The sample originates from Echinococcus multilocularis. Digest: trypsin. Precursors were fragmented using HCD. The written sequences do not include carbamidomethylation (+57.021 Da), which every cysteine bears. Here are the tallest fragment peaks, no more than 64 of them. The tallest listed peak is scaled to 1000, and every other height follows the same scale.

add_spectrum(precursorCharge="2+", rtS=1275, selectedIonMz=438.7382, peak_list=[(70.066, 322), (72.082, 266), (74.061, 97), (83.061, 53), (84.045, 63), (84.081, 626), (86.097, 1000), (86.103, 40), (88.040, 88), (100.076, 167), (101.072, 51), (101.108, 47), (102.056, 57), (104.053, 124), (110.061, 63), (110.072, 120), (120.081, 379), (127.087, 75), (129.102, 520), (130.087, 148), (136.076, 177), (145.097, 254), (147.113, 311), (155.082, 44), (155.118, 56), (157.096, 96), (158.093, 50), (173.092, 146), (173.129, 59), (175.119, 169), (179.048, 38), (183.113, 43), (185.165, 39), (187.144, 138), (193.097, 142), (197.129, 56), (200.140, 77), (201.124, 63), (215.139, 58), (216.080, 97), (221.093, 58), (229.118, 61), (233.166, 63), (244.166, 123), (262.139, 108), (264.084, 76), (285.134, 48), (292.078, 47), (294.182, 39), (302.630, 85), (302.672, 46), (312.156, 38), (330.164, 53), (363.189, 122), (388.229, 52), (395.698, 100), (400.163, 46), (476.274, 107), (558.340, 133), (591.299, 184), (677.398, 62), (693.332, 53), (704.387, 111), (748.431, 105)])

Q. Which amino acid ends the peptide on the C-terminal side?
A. K, lysine.

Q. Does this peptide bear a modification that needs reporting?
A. The answer is no.

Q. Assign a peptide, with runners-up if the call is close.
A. ATLDLTDK (prob. 99%)

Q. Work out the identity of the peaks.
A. y1 +K = 147.113, y2 +D = 262.139, y3 +T = 363.189, y4 +L = 476.274, y5 +D = 591.299, y6 +L = 704.387, b2 +AT = 173.092, y1-H2O = 129.102, y1-NH3 = 130.087, b2-H2O = 155.082, a2 = 145.097, int(TLD-H2O) = 312.156, int(TLD) = 330.164, immonium T = 74.061, immonium K-NH3 = 84.081, immonium L/I = 86.097, immonium D = 88.040, immonium K = 101.108

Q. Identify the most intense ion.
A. m/z 86.097 is immonium L/I: the immonium ion of leucine or isoleucine.

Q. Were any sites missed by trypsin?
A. No, none.